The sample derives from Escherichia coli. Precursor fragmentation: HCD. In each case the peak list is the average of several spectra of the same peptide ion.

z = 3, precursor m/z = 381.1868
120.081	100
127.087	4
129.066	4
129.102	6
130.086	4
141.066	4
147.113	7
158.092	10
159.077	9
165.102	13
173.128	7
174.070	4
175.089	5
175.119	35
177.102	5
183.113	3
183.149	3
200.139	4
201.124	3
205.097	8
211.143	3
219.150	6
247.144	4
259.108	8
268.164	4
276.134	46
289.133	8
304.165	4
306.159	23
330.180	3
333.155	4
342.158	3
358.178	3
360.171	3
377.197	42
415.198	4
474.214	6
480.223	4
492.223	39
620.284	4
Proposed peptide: FQVFGADAMR
Probability: 99%
Elemental formula: C51H76N14O14S; Theoretical neutral mass: 1140.5386 Da; Residues the ladder does not order: F1-Q2, V3-F4, G5-A6
Annotated peaks:
ion	m/z
imm(F)	120.081
int. GA	129.066
y1-17	158.092
y1	175.119
int. FG-28	177.102
int. FG	205.097
int. VF-28	219.150
int. VF	247.144
b2-17	259.108
b2	276.134
y2-17	289.133
int. VFG	304.165
y2	306.159
b3-17	358.178
y3-17	360.171
y3	377.197
y4-18	474.214
y4	492.223
y6	620.284